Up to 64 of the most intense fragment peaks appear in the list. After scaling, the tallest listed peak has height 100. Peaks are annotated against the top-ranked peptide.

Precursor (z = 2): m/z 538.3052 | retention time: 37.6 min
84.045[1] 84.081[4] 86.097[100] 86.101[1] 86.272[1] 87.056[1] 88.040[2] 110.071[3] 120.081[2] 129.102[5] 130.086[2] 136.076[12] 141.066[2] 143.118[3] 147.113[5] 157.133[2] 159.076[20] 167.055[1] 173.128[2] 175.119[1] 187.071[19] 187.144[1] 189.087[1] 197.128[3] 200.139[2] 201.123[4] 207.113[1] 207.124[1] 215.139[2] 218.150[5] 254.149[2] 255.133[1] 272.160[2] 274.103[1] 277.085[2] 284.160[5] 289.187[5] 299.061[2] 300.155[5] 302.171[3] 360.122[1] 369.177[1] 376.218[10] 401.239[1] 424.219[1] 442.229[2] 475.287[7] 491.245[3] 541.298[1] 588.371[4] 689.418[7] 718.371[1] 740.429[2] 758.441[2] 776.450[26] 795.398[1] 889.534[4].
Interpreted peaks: y_1 = 147.11 | y_2 = 218.15 | y_3 = 289.19 | y_4 = 376.22 | y_5 = 475.29 | y_6 = 588.37 | y_7 = 689.42 | y_8 = 776.45 | y_9 = 889.53 | b_2 = 187.07 | b_3 = 300.16 | y_1-H2O = 129.10 | y_1-NH3 = 130.09 | y_2-H2O = 200.14 | y_2-NH3 = 201.12 | y_8-H2O = 758.44 | b_4-H2O = 369.18 | a_1 = 88.04 | a_2 = 159.08 | a_3 = 272.16 | internal TL-CO = 187.14 | internal ST = 189.09 | internal TL-H2O = 197.13 | internal TL = 215.14 | internal IST-H2O = 284.16 | internal IST = 302.17 | internal STLV = 401.24 | K-NH3 immonium = 84.08 | L/I immonium = 86.10
Leading candidate: DAISTLVSAAK
How sure: 99%
Alternatives: none found
PTMs: none
Formula: C46H82N12O17
Calculated monoisotopic mass: 1074.5921 Da
Mass error: +3.5 ppm
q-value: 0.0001
Protein's organism: Roseburia intestinalis
Precursor neutral mass: 1074.596 Da

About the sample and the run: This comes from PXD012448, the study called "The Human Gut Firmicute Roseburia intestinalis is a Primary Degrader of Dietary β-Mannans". Sample origin: Roseburia intestinalis L1-82. The proteins were cleaved with trypsin. The instrument was Q Exactive, and the fragmentation method was HCD.